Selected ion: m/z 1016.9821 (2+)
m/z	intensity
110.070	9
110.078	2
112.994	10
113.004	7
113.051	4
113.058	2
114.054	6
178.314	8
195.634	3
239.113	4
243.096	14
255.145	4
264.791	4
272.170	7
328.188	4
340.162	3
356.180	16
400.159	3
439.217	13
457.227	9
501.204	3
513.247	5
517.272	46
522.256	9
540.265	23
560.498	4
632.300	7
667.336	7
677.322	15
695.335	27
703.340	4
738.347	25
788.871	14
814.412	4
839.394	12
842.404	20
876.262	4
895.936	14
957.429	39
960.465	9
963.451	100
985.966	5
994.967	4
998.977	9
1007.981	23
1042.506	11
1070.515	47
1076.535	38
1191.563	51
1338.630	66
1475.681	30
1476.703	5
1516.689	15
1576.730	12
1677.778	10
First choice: (ac)-AELTTHFDIPYADASSPR (prob. 0.99)
Elemental formula: C90H133N23O31
Calculated monoisotopic mass: 2031.9538 Da
Explained intensity: 89%
Cleavages seen: 13 of 17
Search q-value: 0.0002
Assigned peaks: {"y2": 272.170, "y5": 517.272, "y6": 632.300, "y7": 703.340, "y9": 963.451, "y10": 1076.535, "y11": 1191.563, "y12": 1338.630, "y13": 1475.681, "y13^2": 738.347, "y14": 1576.730, "y14^2": 788.871, "y15": 1677.778, "y15^2": 839.394, "y16^2": 895.936, "y17^2": 960.465, "b1": 114.054, "b2": 243.096, "b3": 356.180, "b4": 457.227, "b6": 695.335, "b7": 842.404, "b8": 957.429, "b9": 1070.515, "b13": 1516.689, "y2-NH3": 255.145, "b4-H2O": 439.217, "b5-H2O": 540.265, "b6-H2O": 677.322, "a3": 328.188, "a6": 667.336, "a7": 814.412, "p-H2O^2": 1007.981, "internal-TH": 239.113, "internal-TTH": 340.162, "internal-HFD": 400.159, "internal-HFDI": 513.247, "Imm-H": 110.070}

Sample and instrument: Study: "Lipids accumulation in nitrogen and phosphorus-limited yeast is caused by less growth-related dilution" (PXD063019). Species listed for the study: Yarrowia lipolytica and Rhodotorula toruloides. Experimental condition: strain: IFO0880; material: cells; method: label-free data-dependent acquisition, Orbitrap Fusion Lumos. enzyme=trypsin. MS/MS fragmentation: HCD.